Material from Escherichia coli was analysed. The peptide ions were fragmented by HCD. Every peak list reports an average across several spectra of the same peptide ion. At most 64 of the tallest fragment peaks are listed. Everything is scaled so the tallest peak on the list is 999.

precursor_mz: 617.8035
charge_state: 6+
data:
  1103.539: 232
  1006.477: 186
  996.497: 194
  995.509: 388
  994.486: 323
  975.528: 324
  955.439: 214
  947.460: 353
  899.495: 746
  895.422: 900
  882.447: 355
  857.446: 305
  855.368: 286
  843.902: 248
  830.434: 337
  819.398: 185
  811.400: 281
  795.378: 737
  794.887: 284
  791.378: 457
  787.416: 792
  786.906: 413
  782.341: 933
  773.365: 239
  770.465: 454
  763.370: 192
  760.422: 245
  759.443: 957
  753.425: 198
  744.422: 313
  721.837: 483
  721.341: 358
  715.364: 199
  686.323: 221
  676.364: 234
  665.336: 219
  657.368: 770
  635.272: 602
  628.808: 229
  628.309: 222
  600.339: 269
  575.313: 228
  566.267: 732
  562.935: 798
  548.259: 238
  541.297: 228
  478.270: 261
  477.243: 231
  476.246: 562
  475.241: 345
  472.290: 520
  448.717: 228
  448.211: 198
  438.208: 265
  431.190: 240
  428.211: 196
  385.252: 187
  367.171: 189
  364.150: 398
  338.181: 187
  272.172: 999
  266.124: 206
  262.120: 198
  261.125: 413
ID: AGHTAQVNWFHAAENGDVHAFADEVKELGQSLPR (very likely, 90%)
Calculated monoisotopic mass: 3700.7771 Da
Matched intensity: 29%
Protein match: Flavohemoprotein (hmp, P24232)
Peak annotations: 272.17 [y2] | 385.25 [y3] | 472.29 [y4] | 600.34 [y5] | 657.37 [y6] | 770.47 [y7] | 899.50 [y8] | 830.43 [y15^2] | 266.12 [b3] | 367.17 [b4] | 438.21 [b5] | 566.27 [b6] | 665.34 [b7] | 753.43 [y7-NH3] | 548.26 [b6-H2O] | 947.46 [b9-H2O] | 428.21 [internal ELGQ]